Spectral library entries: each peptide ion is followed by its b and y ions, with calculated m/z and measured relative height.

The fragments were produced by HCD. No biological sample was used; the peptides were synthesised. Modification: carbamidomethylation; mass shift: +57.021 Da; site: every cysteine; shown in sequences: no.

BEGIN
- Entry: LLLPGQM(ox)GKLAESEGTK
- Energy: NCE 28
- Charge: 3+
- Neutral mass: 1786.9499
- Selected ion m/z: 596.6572
1019.537  200 "y10"
837.940  200 "y16 2+"
834.420  200 "y8"
781.398  2500 "y15 2+"
724.856  10000 "y14 2+"
721.336  300 "y7"
676.330  700 "y13 2+"
650.299  200 "y6"
521.257  1000 "y5"
340.259  400 "b3"
305.182  200 "y3"
227.175  3701 "b2"
END

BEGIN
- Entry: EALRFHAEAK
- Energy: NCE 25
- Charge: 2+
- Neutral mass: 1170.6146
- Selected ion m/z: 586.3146
1025.516  2300 "b9"
954.479  7900 "b8"
858.458  200 "y7"
825.437  2000 "b7"
754.399  2700 "b6"
702.357  500 "y6"
617.341  600 "b5"
555.289  500 "y5"
521.793  2400 "y9 2+"
513.262  9302 "b9 2+"
486.275  400 "y8 2+"
477.743  6001 "b8 2+"
470.272  800 "b4"
418.230  2200 "y4"
413.222  1100 "b7 2+"
377.703  700 "b6 2+"
347.193  1400 "y3"
218.150  10000 "y2"
201.087  300 "b2"
147.113  2600 "y1"
END

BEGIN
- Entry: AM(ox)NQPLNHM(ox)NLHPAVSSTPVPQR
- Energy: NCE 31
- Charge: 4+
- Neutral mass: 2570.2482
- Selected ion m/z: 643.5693
1433.641  298 "b12"
1138.621  895 "y11"
1056.044  597 "y19 2+"
1041.569  149 "y10"
988.459  746 "b18 2+"
970.532  895 "y9"
937.935  149 "b17 2+"
894.419  448 "b16 2+"
871.463  1493 "y8"
850.903  746 "b15 2+"
801.369  746 "b14 2+"
785.066  298 "y21 3+"
784.431  746 "y7"
717.324  746 "b12 2+"
704.365  1194 "y19 3+"
697.399  597 "y6"
671.318  448 "b6"
634.320  746 "y17 3+"
596.615  149 "b16 3+"
596.352  9702 "y5"
569.814  448 "y11 2+"
567.605  298 "b15 3+"
558.234  149 "b5"
534.582  298 "b14 3+"
499.299  1045 "y4"
461.181  746 "b4"
400.230  10000 "y3"
349.203  298 "y6 2+"
333.123  448 "b3"
303.178  298 "y2"
298.679  1343 "y5 2+"
219.080  1642 "b2"
200.619  746 "y3 2+"
175.119  1194 "y1"
END

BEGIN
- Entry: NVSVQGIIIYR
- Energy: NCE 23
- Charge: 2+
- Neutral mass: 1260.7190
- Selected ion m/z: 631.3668
1048.615  10000 "y9"
961.583  2100 "y8"
924.551  200 "b9"
862.515  5098 "y7"
811.467  400 "b8"
734.456  3401 "y6"
698.383  600 "b7"
677.434  400 "y5"
585.299  200 "b6"
574.345  400 "y10 2+"
564.350  1600 "y4"
528.278  800 "b5"
524.811  600 "y9 2+"
451.266  700 "y3"
431.761  300 "y7 2+"
400.219  500 "b4"
338.182  700 "y2"
301.151  900 "b3"
214.119  4500 "b2"
175.119  500 "y1"
END

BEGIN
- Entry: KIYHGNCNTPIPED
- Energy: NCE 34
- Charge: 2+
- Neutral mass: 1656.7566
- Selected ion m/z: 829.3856
1298.631  1300 "b11"
1185.547  300 "b10"
1088.494  700 "b9"
987.447  400 "b8"
873.404  200 "b7"
713.373  200 "b6"
649.819  200 "b11 2+"
599.330  100 "b5"
593.277  400 "b10 2+"
570.277  300 "y5"
544.751  600 "b9 2+"
542.309  600 "b4"
494.227  200 "b8 2+"
473.224  100 "y4"
405.250  100 "b3"
360.140  10000 "y3"
263.087  900 "y2"
END

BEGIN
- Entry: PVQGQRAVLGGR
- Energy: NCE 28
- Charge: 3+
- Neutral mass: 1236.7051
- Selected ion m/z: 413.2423
572.352  200 "y6"
570.833  5400 "y11 2+"
521.299  10000 "y10 2+"
501.314  100 "y5"
457.270  2100 "y9 2+"
402.246  300 "y4"
325.187  200 "b3"
289.162  200 "y3"
197.128  800 "b2"
175.119  100 "y1"
END

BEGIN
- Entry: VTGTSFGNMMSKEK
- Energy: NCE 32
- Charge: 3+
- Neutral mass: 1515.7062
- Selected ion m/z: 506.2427
1158.528  3301 "y10"
1071.496  4199 "y9"
924.428  10000 "y8"
867.406  2100 "y7"
753.363  2800 "y6"
709.326  6201 "y13 2+"
658.802  8198 "y12 2+"
630.292  2700 "y11 2+"
622.323  4800 "y5"
621.286  1300 "b12 2+"
593.293  200 "b6"
579.768  4800 "y10 2+"
536.252  2700 "y9 2+"
491.282  4199 "y4"
462.717  1500 "y8 2+"
404.250  1700 "y3"
377.185  300 "y6 2+"
276.155  1500 "y2"
258.145  1600 "b3"
201.123  5000 "b2"
147.113  3000 "y1"
END

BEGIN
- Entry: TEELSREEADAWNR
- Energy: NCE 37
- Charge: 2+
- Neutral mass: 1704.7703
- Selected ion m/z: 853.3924
1531.666  500 "b13"
1417.623  500 "b12"
1231.544  2000 "b11"
1160.507  7100 "b10"
1045.480  300 "b9"
990.428  1700 "y8"
974.443  1000 "b8"
861.385  1400 "y7"
802.869  300 "y13 2+"
766.337  100 "b13 2+"
738.347  1801 "y12 2+"
732.342  1700 "y6"
716.357  500 "b6"
709.315  100 "b12 2+"
673.826  1600 "y11 2+"
661.305  700 "y5"
617.284  400 "y10 2+"
580.757  200 "b10 2+"
573.768  200 "y9 2+"
560.256  100 "b5"
546.278  10000 "y4"
475.241  600 "y3"
473.224  400 "b4"
360.140  3000 "b3"
289.162  600 "y2"
231.098  3799 "b2"
175.119  3000 "y1"
END

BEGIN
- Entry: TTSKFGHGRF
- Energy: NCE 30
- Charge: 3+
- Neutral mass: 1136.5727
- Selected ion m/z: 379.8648
935.485  200 "y8"
848.453  600 "y7"
720.358  10000 "y6"
573.289  8301 "y5"
518.770  2600 "y9 2+"
516.268  2200 "y4"
468.246  5200 "y8 2+"
424.730  3000 "y7 2+"
379.209  3899 "y3"
360.682  3000 "y6 2+"
322.187  200 "y2"
287.148  1400 "y5 2+"
258.638  2100 "y4 2+"
203.103  1300 "b2"
166.086  300 "y1"
END

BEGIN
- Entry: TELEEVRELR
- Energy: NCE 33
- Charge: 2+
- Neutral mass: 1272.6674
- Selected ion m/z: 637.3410
1099.563  1700 "b9"
986.479  5298 "b8"
930.500  700 "y7"
857.436  1500 "b7"
801.458  400 "y6"
672.415  500 "y5"
586.817  1000 "y9 2+"
522.296  8501 "y8 2+"
493.743  400 "b8 2+"
473.224  600 "b4"
465.754  600 "y7 2+"
417.246  1000 "y3"
401.233  2900 "y6 2+"
344.182  800 "b3"
336.711  2600 "y5 2+"
288.203  10000 "y2"
231.098  5898 "b2"
175.119  4900 "y1"
END

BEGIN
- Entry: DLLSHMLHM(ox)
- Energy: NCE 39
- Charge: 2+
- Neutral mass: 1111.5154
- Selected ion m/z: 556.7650
884.412  1100 "y7"
810.418  1200 "b7"
771.328  2800 "y6"
697.334  2400 "b6"
684.296  1700 "y5"
566.293  1600 "b5"
547.237  2700 "y4"
499.252  200 "y8 2+"
474.242  400 "b8 2+"
442.710  700 "y7 2+"
416.196  2600 "y3"
386.167  2000 "y6 2+"
342.651  2300 "y5 2+"
342.202  1100 "b3"
303.112  7598 "y2"
229.118  10000 "b2"
166.053  4800 "y1"
END

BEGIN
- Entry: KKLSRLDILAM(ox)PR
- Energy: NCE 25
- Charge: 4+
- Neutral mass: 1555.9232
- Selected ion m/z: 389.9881
643.387  200 "b11 2+"
603.328  300 "y5"
569.869  7300 "b10 2+"
534.350  4800 "b9 2+"
490.244  4500 "y4"
477.808  10000 "b8 2+"
476.950  1100 "y12 3+"
421.266  2400 "b7 2+"
419.207  2400 "y3"
281.180  500 "b7 3+"
272.172  6201 "y2"
245.626  700 "y4 2+"
210.107  200 "y3 2+"
175.119  1000 "y1"
136.589  400 "y2 2+"
129.102  1000 "b2 2+"
END